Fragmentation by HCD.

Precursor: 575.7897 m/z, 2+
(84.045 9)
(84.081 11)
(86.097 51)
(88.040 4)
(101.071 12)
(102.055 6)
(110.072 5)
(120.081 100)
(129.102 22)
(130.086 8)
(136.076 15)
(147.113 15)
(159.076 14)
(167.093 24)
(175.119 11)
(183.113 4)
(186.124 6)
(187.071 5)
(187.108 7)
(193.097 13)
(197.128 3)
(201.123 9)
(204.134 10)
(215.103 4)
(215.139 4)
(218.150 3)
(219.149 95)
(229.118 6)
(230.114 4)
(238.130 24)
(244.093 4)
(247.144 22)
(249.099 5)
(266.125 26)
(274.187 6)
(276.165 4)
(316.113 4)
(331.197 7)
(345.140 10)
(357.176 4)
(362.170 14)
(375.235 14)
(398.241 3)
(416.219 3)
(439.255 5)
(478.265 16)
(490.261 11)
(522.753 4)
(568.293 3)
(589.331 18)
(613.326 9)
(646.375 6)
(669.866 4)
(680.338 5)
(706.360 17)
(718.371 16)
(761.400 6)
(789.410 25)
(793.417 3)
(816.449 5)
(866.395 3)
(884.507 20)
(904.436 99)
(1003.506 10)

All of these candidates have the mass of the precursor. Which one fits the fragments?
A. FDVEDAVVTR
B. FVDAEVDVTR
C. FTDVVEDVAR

Selected: B, FVDAEVDVTR. Series b and y, matched ions: 6 for A, 11 for B and 2 for C.

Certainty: very high, 99%
Ion assignments:
- 175.119: y1
- 276.165: y2
- 375.235: y3
- 490.261: y4
- 589.331: y5
- 718.371: y6
- 789.410: y7
- 904.436: y8
- 1003.506: y9
- 247.144: b2
- 362.170: b3
- 219.149: a2
- 159.076: DA-CO internal
- 183.113: VT-H2O internal
- 187.071: DA internal
- 187.108: VD-CO internal
- 201.123: VT internal
- 215.103: VD internal
- 229.118: EV internal
- 316.113: DAE internal
- 84.045: imm E-H2O
- 88.040: imm D
- 102.055: imm E
- 120.081: imm F